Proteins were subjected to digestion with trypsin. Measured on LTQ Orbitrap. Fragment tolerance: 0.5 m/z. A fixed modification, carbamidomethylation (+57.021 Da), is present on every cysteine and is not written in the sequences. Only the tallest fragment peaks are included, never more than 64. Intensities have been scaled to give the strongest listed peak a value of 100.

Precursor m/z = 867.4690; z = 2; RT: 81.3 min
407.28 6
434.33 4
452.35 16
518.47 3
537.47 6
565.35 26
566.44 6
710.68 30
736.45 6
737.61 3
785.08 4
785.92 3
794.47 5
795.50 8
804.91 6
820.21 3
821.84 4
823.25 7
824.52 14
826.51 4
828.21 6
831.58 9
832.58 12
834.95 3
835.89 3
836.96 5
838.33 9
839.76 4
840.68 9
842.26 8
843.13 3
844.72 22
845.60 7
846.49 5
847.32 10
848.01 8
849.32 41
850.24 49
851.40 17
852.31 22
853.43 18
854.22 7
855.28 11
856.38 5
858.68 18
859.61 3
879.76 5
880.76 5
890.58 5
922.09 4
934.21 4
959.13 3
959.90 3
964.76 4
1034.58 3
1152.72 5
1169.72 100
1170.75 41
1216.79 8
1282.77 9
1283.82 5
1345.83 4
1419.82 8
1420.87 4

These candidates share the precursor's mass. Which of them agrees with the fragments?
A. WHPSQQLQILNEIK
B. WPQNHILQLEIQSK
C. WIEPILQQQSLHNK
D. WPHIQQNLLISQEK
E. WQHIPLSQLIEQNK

The answer is E.

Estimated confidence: very high
Matched peaks: 1169.72 y10; 1282.77 y11; 1419.82 y12; 710.68 y12(2+); 452.35 b3; 565.35 b4; 1216.79 b10; 1345.83 b11; 1152.72 y10-NH3; 434.33 b3-H2O; 858.68 prec-H2O(2+); 566.44 b4 iso1; 1170.75 y10 iso1; 1283.82 y11 iso1; 1420.87 y12 iso1